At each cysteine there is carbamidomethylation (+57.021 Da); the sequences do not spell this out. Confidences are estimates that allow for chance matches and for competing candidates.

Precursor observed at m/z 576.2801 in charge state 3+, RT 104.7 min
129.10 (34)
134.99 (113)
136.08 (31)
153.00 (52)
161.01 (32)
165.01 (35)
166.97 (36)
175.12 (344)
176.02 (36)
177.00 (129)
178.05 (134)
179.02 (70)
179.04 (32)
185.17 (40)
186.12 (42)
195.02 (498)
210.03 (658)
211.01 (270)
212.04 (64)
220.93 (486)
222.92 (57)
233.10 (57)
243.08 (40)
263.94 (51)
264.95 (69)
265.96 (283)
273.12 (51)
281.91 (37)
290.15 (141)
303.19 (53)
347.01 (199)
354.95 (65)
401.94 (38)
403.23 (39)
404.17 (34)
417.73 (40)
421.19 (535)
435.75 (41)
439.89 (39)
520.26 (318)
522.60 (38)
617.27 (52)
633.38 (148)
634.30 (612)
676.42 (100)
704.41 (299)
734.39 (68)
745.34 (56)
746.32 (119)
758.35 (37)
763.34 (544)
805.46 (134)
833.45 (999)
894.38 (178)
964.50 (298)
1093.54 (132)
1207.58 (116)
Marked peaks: y_1+ (175.12); y_2+ (290.15); y_3+ (421.19); y_4+ (520.26); y_5+ (634.30); y_6+ (763.34); y_7+ (894.38); b_5+ (633.38); b_6+ (704.41); b_7+ (833.45); b_8+ (964.50); b_9+ (1093.54); b_10+ (1207.58); y_2-NH3+ (273.12); y_3-NH3+ (404.17); y_5-NH3+ (617.27); y_6-NH3+ (746.32); a_2+ (185.17); a_6+ (676.42); a_7+ (805.46); immonium Y (136.08)
Sequence: VLRTYAEMENVMDR
ID confidence: confident, 99%
Mods: none
Chemical formula: C72H119N21O24S2
Monoisotopic mass: 1725.8178 Da
Cleavages seen: 9 of 13
Neutral mass: 1725.818 Da
Residues whose order the peaks leave open: V1-Y5

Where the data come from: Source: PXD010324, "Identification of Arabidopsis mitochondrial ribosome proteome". Organism(s): Arabidopsis thaliana. Protease for the digest: trypsin. The mass spectrometer used for acquisition was Q Exactive.